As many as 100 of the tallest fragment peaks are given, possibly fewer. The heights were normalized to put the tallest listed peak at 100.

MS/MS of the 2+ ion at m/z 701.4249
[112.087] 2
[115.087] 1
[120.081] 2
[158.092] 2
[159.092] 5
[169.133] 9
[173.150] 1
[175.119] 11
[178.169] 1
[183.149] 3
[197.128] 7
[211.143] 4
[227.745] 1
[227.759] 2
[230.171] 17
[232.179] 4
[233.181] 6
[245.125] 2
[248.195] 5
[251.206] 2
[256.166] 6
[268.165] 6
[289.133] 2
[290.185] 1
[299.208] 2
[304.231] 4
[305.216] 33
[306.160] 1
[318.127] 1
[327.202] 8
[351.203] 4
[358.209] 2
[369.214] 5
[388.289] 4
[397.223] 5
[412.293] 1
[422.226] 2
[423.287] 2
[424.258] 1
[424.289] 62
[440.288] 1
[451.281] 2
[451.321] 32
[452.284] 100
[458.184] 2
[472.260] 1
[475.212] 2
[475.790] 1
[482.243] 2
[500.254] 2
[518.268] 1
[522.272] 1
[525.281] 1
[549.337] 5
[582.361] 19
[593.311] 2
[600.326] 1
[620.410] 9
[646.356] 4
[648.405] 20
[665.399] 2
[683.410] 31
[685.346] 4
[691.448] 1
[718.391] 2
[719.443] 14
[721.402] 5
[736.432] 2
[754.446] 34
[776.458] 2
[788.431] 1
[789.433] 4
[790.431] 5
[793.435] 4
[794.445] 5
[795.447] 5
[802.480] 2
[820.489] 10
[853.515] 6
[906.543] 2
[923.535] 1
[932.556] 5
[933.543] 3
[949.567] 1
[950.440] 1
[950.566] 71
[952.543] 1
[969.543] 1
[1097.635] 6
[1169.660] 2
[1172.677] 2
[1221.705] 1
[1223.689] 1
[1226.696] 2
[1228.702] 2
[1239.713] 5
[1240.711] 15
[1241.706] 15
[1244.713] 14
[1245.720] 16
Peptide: (+304.21)-FPVATMK(+304.21) (0.99)
Modified residues: a TMTpro tag on the N-terminus and a TMTpro tag on K7
Chemical formula: C53[13C]14H110N10[15N]4O15S
Neutral mass: 1400.835 Da
Order not shown by the fragments: none
Marked peaks:
mz,ion
451.32,y1
582.36,y2
683.41,y3
754.45,y4
853.52,y5
950.57,y6
475.79,y6²⁺
452.28,b1
549.34,b2
648.41,b3
719.44,b4
820.49,b5
665.40,y3-H2O
736.43,y4-H2O
369.21,y4-NH3²⁺
932.56,y6-H2O
933.54,y6-NH3
802.48,b5-H2O
424.29,a1
620.41,a3
691.45,a4
169.13,int PV-CO
197.13,int PV
268.17,int PVA
500.25,int PVATM
120.08,immonium F
305.22,intact tag

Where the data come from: Organism of origin: Homo sapiens. Experimental condition: material: cells. Peptides were produced with trypsin as the protease. Fragmentation = HCD.